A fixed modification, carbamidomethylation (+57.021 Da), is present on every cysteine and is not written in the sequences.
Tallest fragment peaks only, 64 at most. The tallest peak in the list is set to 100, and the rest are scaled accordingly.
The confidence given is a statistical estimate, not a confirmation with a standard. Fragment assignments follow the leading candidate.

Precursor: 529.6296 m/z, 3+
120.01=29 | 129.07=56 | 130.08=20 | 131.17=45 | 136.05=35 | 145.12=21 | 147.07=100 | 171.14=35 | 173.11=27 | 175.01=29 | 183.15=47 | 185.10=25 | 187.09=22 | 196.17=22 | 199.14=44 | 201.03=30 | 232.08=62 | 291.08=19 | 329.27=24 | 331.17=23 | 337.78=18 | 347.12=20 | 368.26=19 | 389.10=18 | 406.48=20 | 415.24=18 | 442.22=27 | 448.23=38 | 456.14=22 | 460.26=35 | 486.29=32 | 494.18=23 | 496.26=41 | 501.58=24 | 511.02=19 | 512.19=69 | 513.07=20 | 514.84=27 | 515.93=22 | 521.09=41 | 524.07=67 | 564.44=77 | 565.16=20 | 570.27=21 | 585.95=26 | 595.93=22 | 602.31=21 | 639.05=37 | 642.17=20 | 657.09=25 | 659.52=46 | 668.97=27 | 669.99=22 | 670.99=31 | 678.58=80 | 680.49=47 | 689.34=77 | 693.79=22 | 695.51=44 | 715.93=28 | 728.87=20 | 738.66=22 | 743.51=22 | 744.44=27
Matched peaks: y1 +R = 175.01 | y2 +G = 232.08 | y4 +VE = 460.26 | y10(2+) = 585.95 | y11(2+) +F = 659.52 | b5(2+) = 337.78 | b9(2+) = 564.44 | b11(2+) +VE = 678.58 | imm(F) = 120.01
ID: LRFTRPLQDVEGR
P(correct): 95%
Mods: none
Formula: C69H115N23O20
Precursor error: -1.2 ppm
Backbone bonds with an ion: 6 of 12
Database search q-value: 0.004
Protein match: Obscurin-like protein 1 (Obsl1, D3YYU8)
Protein positions: 341-353
Measured neutral mass: 1585.867 Da
Order not shown by the fragments: L1-R2, T4-R5, P6-D9, V10-E11

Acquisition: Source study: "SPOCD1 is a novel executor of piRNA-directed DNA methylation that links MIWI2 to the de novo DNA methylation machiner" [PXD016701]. Species: Mus musculus. Recorded for this sample: material: foetal testis; time: embryonic day 16.5; genotype: Spocd1 HA-tagged (Spocd1HA/+); treatment: benzonase; extract: anti-HA immunoprecipitation. Peptides were generated by digestion with trypsin. MS2 spectra: HCD, acquired on Orbitrap Fusion Lumos. Fragments were measured at unit resolution, so match them within 0.5 m/z.